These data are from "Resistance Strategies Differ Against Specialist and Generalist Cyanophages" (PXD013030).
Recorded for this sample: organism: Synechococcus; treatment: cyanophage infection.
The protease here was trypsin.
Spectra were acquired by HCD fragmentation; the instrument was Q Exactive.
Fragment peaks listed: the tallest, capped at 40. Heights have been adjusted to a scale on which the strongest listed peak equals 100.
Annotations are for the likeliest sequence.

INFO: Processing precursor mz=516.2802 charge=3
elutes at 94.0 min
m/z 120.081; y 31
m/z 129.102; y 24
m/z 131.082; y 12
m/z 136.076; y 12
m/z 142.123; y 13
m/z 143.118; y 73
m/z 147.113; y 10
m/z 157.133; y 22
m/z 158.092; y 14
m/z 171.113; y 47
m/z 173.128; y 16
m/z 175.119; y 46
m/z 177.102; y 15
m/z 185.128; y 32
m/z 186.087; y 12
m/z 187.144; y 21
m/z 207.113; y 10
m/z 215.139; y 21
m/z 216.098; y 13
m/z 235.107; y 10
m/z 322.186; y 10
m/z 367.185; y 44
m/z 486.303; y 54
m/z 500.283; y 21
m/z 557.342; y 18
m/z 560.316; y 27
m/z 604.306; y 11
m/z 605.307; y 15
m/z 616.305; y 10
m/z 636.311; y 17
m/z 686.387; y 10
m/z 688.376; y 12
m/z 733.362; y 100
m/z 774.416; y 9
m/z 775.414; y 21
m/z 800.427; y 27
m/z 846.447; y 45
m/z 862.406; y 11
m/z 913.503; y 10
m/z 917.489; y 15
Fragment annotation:
| m/z | ion |
|---|---|
| 147.11 | y1 +K |
| 486.30 | y4 +PK(+57.02)G |
| 557.34 | y5 +A |
| 686.39 | y6 +E |
| 800.43 | y7 +N |
| 913.50 | y8 +I |
| 215.14 | b2 +LT |
| 129.10 | y1-18 |
| 616.31 | b6-18 |
| 187.14 | a2 |
| 120.08 | Imm-F |
Candidate peptides:
#1 LTNASFINEAPK(+57.02)GK 0.70
Measured neutral mass: 1545.819 Da